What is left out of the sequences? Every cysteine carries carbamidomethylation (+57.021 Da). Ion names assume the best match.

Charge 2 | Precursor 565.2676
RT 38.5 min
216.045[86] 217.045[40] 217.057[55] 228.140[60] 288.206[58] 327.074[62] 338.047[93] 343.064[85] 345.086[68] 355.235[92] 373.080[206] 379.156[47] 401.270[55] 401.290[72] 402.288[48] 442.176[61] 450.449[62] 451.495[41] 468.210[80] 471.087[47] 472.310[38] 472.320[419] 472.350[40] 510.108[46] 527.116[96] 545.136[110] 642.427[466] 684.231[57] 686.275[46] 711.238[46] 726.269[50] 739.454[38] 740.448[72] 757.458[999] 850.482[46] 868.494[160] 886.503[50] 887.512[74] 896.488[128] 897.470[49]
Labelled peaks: 288.206 [y2], 401.290 [y3], 472.320 [y4], 642.427 [y6], 757.458 [y7], 886.503 [y8], 373.080 [b2], 545.136 [b4], 739.454 [y7-H2O], 868.494 [y8-H2O], 527.116 [b4-H2O], 711.238 [b6-H2O], 216.045 [a1], 345.086 [a2], 355.235 [GIAL internal]
Proposed peptide: Y[Phospho]EDGIALLR 0.99
PTMs: phosphorylation on Y1
Chemical formula: C47H77N12O18P
Calculated mass: 1128.5216 Da
Error: -0.9 ppm
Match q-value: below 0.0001
Source protein: Anaphase-promoting complex subunit 7 (ANAPC7, Q9UJX3)
Taxon: Homo sapiens
Order not fixed by the main ion series: L8-R9

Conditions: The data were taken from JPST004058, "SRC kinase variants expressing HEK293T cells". Sample: Homo sapiens. Conditions of this sample: strain: HEK293T; material: cell lysate; extract: TiO2 phosphopeptide enrichment. Protein digestion was performed with trypsin.